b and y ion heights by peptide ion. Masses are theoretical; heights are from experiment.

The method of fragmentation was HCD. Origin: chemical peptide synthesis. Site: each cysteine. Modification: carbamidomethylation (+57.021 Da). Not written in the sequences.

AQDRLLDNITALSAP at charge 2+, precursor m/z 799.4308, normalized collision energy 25
116.071 63% = y1
187.108 40% = y2
200.103 6% = b2
274.140 13% = y3
387.224 8% = y4
458.261 4% = y5
463.738 8% = b8^2+
520.280 29% = b9^2+
559.309 2% = y6
570.804 81% = b10^2+
584.315 10% = b5
606.323 100% = b11^2+
662.865 56% = b12^2+
706.381 37% = b13^2+
741.899 17% = b14^2+
812.426 15% = b7
926.469 12% = b8
1039.553 48% = b9
1140.601 29% = b10
1211.638 54% = b11
1324.722 33% = b12
1411.754 23% = b13
1482.791 23% = b14

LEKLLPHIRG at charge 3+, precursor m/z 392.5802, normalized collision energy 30
232.140 3% = y2
241.645 7% = y4^2+
243.134 6% = b2
290.172 26% = y5^2+
345.224 14% = y3
346.714 5% = y6^2+
371.229 15% = b3
403.256 7% = y7^2+
467.303 14% = y8^2+
482.283 18% = y4
484.313 8% = b4
531.825 5% = y9^2+
579.336 100% = y5
692.420 25% = y6
805.504 21% = y7

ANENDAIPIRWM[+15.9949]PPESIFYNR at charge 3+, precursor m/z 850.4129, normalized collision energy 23
186.087 5% = b2
315.130 4% = b3
544.200 3% = b5
561.783 13% = y9^2+
615.237 4% = b6
714.340 2% = b12^2+
728.321 7% = b7
806.390 5% = y12^2+
911.459 100% = y14^2+
968.001 12% = y15^2+
1003.519 10% = y16^2+
1025.505 2% = y8
1061.033 7% = y17^2+
1118.054 8% = y18^2+
1122.558 9% = y9
1182.576 4% = y19^2+
1427.674 3% = b12

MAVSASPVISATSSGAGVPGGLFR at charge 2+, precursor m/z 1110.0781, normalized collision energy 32
175.119 7% = y1
203.085 20% = b2
302.153 9% = b3
322.187 4% = y2
389.185 6% = b4
435.271 1% = y3
460.222 7% = b5
492.293 2% = y4
547.254 8% = b6
549.314 3% = y5
644.307 4% = b7
646.367 100% = y6
738.894 1% = y16^2+
743.376 6% = b8
745.436 4% = y7
802.457 16% = y8
836.954 2% = y18^2+
856.460 4% = b9
873.494 6% = y9
930.516 16% = y10
1017.548 17% = y11
1104.580 25% = y12
1205.627 30% = y13
1276.664 25% = y14
1363.696 73% = y15
1476.781 29% = y16
1575.849 5% = y17
1672.902 67% = y18
1759.934 18% = y19
1830.971 3% = y20
1918.003 4% = y21

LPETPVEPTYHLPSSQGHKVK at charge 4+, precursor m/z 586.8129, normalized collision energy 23
211.144 29% = b2
340.187 7% = b3
441.234 21% = b4
484.270 29% = y9^2+
526.951 50% = y14^3+
540.812 14% = y10^2+
609.341 14% = y11^2+
632.814 7% = b11^2+
635.339 100% = y17^3+
637.356 7% = b6
669.022 29% = y18^3+
689.356 7% = b12^2+
744.387 21% = y20^3+
766.398 21% = b7
789.923 36% = y14^2+
952.505 7% = y17^2+

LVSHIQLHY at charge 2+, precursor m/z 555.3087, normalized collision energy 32
182.081 59% = y1
213.160 31% = b2
300.192 7% = b3
319.140 73% = y2
405.716 45% = y6^2+
432.224 13% = y3
437.251 21% = b4
449.233 100% = y7^2+
464.772 16% = b8^2+
498.767 28% = y8^2+
550.335 19% = b5
560.283 23% = y4
673.367 52% = y5
678.393 39% = b6
791.477 37% = b7
810.426 22% = y6
897.458 79% = y7
928.536 9% = b8
996.526 10% = y8